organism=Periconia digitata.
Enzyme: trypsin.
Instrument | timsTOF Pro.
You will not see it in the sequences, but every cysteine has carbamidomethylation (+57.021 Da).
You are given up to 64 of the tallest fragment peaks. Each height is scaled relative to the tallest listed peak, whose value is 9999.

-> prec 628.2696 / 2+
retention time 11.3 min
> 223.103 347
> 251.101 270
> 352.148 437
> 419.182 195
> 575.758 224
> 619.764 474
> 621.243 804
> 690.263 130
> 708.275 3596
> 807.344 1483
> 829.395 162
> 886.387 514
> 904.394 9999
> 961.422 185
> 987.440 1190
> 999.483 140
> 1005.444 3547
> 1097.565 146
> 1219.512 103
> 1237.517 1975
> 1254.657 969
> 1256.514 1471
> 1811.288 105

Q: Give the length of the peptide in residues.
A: Length: 11 residues.

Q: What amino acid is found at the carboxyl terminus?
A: It is arginine (R).

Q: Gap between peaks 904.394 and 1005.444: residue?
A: The match is threonine (T): gap 101.050, residue mass 101.048.

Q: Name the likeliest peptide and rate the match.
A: SYTPVSSDEDR, probability 99%

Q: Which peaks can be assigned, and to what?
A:
- 223.103: a2
- 251.101: b2
- 352.148: b3
- 419.182: y3
- 619.764: precursor-NH3^2+
- 621.243: y5
- 690.263: y6-H2O
- 708.275: y6
- 807.344: y7
- 886.387: y8-H2O
- 904.394: y8
- 987.440: y9-H2O
- 1005.444: y9